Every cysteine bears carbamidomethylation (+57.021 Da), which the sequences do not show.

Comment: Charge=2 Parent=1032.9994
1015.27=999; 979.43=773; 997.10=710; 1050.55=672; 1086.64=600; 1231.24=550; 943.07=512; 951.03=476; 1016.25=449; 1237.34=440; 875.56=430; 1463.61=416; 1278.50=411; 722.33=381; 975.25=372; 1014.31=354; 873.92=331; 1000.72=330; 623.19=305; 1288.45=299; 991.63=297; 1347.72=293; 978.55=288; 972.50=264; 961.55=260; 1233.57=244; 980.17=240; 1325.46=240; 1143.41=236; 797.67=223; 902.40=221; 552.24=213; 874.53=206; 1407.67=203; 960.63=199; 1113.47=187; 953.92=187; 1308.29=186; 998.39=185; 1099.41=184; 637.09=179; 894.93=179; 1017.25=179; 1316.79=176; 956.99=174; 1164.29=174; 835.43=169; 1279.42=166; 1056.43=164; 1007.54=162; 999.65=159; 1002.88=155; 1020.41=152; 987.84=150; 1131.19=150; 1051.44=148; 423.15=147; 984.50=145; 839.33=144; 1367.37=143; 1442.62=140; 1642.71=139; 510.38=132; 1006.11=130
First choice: ASCPELEDIAGSLVAETFR (prob. 0.99)
Mods: only the fixed ones | Formula: C88H141N23O32S | Calculated monoisotopic mass: 2063.9834 Da | Intensity explained: 39% | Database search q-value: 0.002 | Measured neutral mass: 2063.984 Da | Termini: one end was not made by the enzyme
Annotated peaks: 423.15 = y3 | 552.24 = y4 | 623.19 = y5 | 722.33 = y6 | 835.43 = y7 | 873.92 = y16++ | 902.40 = b8 | 953.92 = y17++ | 979.43 = y9 | 1015.27 = b9 | 1016.25 = b9 M+1 | 1050.55 = y10 | 1051.44 = y10 M+1 | 1086.64 = b10 | 1143.41 = b11 | 1278.50 = y12 | 1279.42 = y12 M+1 | 1325.46 = b13-H2O | 1407.67 = y13 | 1442.62 = b14 | 1642.71 = b16

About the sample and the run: Proteolytic enzyme: trypsin. Precursor fragmentation: CID. MS2 resolution: low (0.5 m/z tolerance).